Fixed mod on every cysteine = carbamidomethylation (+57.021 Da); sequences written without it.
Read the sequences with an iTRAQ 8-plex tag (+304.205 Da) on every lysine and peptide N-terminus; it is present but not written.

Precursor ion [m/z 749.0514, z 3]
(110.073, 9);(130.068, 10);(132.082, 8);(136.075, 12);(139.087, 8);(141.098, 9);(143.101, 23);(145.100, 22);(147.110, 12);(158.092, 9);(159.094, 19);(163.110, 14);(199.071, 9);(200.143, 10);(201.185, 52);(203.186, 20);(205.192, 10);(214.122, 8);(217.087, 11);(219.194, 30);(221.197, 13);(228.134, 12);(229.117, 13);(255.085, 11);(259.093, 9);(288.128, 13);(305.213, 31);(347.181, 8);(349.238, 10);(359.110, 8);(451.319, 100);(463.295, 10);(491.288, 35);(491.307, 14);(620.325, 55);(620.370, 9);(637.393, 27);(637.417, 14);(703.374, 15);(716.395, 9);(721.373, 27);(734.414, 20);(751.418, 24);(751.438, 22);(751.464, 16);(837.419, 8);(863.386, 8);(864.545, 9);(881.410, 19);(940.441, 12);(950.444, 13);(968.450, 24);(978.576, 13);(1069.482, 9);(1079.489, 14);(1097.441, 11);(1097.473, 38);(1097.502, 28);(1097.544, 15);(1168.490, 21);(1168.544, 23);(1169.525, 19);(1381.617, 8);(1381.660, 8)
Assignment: WETCSEAVNINWK
ID confidence: 0.99
Next best: nothing close
Explained intensity: 49%
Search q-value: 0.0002
Neutral mass: 2244.132 Da
Fragment ions:
- 451.32: y1
- 620.33: b2
- 491.29: b1
- 305.21: cleaved tag
- 1097.50: b6
- 721.37: b3
- 637.39: y2
- 968.45: b5
- 1168.54: b7
- 751.44: y3
- 734.41: y3-NH3
- 881.41: b4
- 159.09: W immonium
- 703.37: b3-H2O
- 1079.49: b6-H2O
- 978.58: y5
- 950.44: b5-H2O
- 940.44: a5
- 228.13: int(NI)
- 463.30: a1
- 1069.48: a6
- 620.37: y2-NH3
- 863.39: b4-H2O
- 1381.62: b9

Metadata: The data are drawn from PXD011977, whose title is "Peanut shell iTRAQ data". Species sampled: Arachis hypogaea. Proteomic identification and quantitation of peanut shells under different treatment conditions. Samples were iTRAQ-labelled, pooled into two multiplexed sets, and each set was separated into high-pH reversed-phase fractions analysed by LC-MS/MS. Experimental condition: run type: fraction series; material: shell; extract: high-pH reversed-phase peptide fraction; itraq channels: mixed treatment conditions. The digestion used trypsin. The experiment used TripleTOF 5600 as its mass spectrometer.